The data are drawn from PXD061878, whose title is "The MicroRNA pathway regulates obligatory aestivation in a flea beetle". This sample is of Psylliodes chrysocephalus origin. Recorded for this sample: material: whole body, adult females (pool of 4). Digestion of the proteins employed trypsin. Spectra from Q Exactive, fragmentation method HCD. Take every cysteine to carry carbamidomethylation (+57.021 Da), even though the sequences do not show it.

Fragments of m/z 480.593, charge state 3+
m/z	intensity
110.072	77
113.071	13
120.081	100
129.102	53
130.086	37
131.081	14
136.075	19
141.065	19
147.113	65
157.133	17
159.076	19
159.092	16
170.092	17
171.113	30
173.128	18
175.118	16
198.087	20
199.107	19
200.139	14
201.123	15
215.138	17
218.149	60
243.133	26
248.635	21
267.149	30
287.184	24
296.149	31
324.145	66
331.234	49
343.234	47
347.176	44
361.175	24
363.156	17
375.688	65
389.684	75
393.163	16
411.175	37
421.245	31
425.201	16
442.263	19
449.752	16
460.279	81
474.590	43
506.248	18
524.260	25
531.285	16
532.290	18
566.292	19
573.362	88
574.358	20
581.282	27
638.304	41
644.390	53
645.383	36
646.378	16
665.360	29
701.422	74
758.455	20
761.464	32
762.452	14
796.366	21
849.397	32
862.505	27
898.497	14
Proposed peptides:
#1 HWSLGGTGAIELAK - 99%
Elemental formula: C65H102N18O19
Theoretical neutral mass: 1438.7569 Da
Explained intensity: 66%
Bonds covered: 12 of 13
Protein: C-1-tetrahydrofolate synthase, cytoplasmic (PSYICH_LOCUS15104, A0A9P0GLG2)
Position in protein: 817-830
Organism: Psylliodes chrysocephalus
Stretches of unproven order: H1-W2
Marked peaks: 110.072 -> Imm-H, 129.102 -> y1-H2O, 130.086 -> y1-NH3, 131.081 -> int GT-CO, 141.065 -> int GT-H2O, 147.113 -> y1, 159.076 -> int GT, 159.092 -> Imm-W, 171.113 -> int LG, 200.139 -> y2-H2O, 201.123 -> y2-NH3, 215.138 -> int IE-CO, 218.149 -> y2, 243.133 -> int IE, 287.184 -> y5 2+, 296.149 -> a2, 324.145 -> b2, 331.234 -> y3, 361.175 -> b7-H2O 2+, 389.684 -> b8-H2O 2+, 393.163 -> b3-H2O, 411.175 -> b3, 421.245 -> y9-H2O 2+, 425.201 -> b9-H2O 2+, 442.263 -> y4-H2O, 449.752 -> y10-H2O 2+, 460.279 -> y4, 474.590 -> precursor-H2O 3+, 506.248 -> b4-H2O, 524.260 -> b4, 573.362 -> y5, 581.282 -> b5, 638.304 -> b6, 644.390 -> y6, 701.422 -> y7, 796.366 -> b8, 849.397 -> b9-H2O, 898.497 -> y10-H2O